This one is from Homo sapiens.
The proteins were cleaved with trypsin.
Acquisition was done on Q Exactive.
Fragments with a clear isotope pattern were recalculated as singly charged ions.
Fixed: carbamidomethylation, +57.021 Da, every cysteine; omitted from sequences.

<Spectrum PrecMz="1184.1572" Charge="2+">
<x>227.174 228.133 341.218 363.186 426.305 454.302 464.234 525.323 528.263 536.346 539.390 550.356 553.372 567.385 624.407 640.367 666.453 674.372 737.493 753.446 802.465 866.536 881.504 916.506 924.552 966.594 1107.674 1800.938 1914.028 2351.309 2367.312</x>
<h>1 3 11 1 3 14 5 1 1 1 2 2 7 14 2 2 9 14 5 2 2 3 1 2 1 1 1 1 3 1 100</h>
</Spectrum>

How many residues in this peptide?
The peptide is 22 residues long.

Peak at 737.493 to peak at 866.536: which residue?
The residue mass of glutamate (E) is 129.043, which matches the gap of 129.043.

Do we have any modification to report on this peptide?
None.

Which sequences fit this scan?
1) LNIIIVAEGAIDTQNKPITSEK	high, 99%

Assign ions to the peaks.
227.174 II internal, 228.133 b2, 341.218 b3, 363.186 y3, 426.305 a4, 454.302 b4, 464.234 y4, 528.263 PITSE internal, 539.390 a5, 550.356 b5-NH3, 567.385 b5, 666.453 b6, 674.372 y6, 737.493 b7, 802.465 y7, 866.536 b8, 916.506 y8, 1107.674 b11, 1800.938 y17, 1914.028 y18, 2367.312 precursor

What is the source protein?
ATP-dependent 6-phosphofructokinase, platelet type (PFKP, Q01813), residues 266 to 287.

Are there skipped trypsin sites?
There are none.